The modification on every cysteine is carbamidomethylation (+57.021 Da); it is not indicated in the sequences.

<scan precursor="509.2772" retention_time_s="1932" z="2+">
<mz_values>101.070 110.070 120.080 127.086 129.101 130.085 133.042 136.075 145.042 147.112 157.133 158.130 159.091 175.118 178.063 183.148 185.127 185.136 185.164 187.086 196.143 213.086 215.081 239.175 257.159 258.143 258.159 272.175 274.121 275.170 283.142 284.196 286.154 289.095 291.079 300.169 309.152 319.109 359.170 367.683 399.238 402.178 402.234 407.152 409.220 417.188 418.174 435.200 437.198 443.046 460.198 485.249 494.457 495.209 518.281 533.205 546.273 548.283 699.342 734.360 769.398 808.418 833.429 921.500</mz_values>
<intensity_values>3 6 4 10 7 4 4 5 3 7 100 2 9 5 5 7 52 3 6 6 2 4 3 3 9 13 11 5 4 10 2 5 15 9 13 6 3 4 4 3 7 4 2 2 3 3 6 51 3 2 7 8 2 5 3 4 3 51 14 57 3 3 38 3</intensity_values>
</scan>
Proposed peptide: AIVWLCQK - 99%
Calculated monoisotopic mass: 1016.5477 Da; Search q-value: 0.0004; Order taken from the database: A1-I2
Fragment ions: 157.13 a2, 734.36 y5, 185.13 b2, 435.20 y3, 548.28 y4, 833.43 y6, 286.15 VW internal, 258.14 y2-NH3, 258.16 VW-CO internal, 275.17 y2, 159.09 immonium W, 257.16 y2-H2O, 289.10 CQ internal, 460.20 WLC internal, 399.24 IVW internal, 147.11 y1, 129.10 y1-H2O, 418.17 y3-NH3, 300.17 WL internal, 272.18 WL-CO internal, 284.20 b3, 274.12 LC internal, 133.04 immonium C(cam), 359.17 y5-NH3^2, 130.09 y1-NH3, 402.18 LCQ internal, 367.68 y5^2, 417.19 y3-H2O, 101.07 immonium Q

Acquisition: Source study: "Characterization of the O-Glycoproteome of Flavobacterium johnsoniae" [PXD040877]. Derived from Flavobacterium johnsoniae UW101. The sample: strain: UW101; material: soluble fraction; extract: SDS-PAGE gel bands, trypsin digest. The enzyme used for digestion was trypsin. The instrument in this experiment was Orbitrap Fusion Lumos.